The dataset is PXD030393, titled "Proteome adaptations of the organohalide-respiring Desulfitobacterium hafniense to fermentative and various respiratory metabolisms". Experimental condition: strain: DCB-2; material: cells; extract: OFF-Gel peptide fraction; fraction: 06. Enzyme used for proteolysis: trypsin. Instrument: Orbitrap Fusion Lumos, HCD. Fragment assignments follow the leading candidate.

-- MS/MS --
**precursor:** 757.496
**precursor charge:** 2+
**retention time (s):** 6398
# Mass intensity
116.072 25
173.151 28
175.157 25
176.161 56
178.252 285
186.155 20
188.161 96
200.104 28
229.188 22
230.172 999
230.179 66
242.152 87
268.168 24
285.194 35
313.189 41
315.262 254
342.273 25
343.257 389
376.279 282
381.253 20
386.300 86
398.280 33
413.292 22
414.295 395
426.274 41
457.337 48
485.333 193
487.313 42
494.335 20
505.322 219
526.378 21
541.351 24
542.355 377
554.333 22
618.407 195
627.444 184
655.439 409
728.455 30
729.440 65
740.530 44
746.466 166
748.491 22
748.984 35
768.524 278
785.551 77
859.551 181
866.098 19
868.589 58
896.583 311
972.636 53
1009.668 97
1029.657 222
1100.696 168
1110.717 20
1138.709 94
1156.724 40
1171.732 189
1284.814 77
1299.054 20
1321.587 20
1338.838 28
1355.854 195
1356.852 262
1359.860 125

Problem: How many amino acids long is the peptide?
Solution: Residue count: 10.

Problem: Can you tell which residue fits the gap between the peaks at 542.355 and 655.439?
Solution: Difference 113.084, in line with leucine or isoleucine (L/I) (residue mass 113.084).

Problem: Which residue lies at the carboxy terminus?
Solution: Lysine [K].

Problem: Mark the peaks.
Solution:
mz,ion
376.279,y1 +K(tmt)
505.322,y2 +E
618.407,y3 +L
746.466,y4 +Q
859.551,y5 +L
972.636,y6 +L
1029.657,y7 +G
1100.696,y8 +A
1171.732,y9 +A
343.257,b1 +(tmt)-L
414.295,b2 +A
485.333,b3 +A
542.355,b4 +G
655.439,b5 +L
768.524,b6 +L
896.583,b7 +Q
1009.668,b8 +L
1138.709,b9 +E
487.313,y2-H2O
728.455,y4-H2O
729.440,y4-NH3
315.262,a1
386.300,a2
457.337,a3
627.444,a5
740.530,a6
868.589,a7
1110.717,a9
748.491,prec-H2O++
748.984,prec-NH3++
200.104,internal AAG
242.152,internal LQ
313.189,internal AAGL
230.172,cleaved tag

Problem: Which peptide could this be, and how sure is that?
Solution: (tmt)-LAAGLLQLEK(tmt) [0.99]

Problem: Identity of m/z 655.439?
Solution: The ion at m/z 655.439 is b5, corresponding to the first 5 residues (LAAGL), charge 1+.

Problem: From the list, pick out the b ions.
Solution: b1, b2, b3, b4, b5, b6, b7, b8 and b9.

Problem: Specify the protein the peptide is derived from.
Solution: Chemotaxis protein CheA (Dhaf_4155, B8FTS1), residues 31 to 40.

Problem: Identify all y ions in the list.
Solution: y1, y2, y3, y4, y5, y6, y7, y8 and y9.